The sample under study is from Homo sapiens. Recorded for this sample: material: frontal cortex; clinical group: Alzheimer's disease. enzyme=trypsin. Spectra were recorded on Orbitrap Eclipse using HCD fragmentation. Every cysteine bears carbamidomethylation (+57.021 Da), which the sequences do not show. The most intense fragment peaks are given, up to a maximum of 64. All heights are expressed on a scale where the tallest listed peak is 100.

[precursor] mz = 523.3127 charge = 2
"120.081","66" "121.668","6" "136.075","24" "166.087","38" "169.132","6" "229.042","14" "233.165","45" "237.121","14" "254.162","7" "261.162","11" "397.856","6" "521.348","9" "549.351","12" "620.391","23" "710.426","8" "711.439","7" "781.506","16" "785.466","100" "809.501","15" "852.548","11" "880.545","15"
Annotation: 166.09: y1, 237.12: y2, 785.47: y7, 261.16: b2, 710.43: b6, 809.50: b7, 880.55: b8, 233.17: a2, 781.51: a7, 852.55: a8, 254.16: internal PR, 549.35: internal PRPVV, 620.39: internal PRPVVA, 120.08: imm. F
Leading candidate: LFPRPVVAF (0.98)
Mods: none
Formula: C53H80N12O10
Precursor mass error: -1.1 ppm
Cleavages seen: 4 of 8
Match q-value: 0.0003
Protein's organism: Homo sapiens
Observed mass: 1044.611 Da
Specificity: one end was not made by the enzyme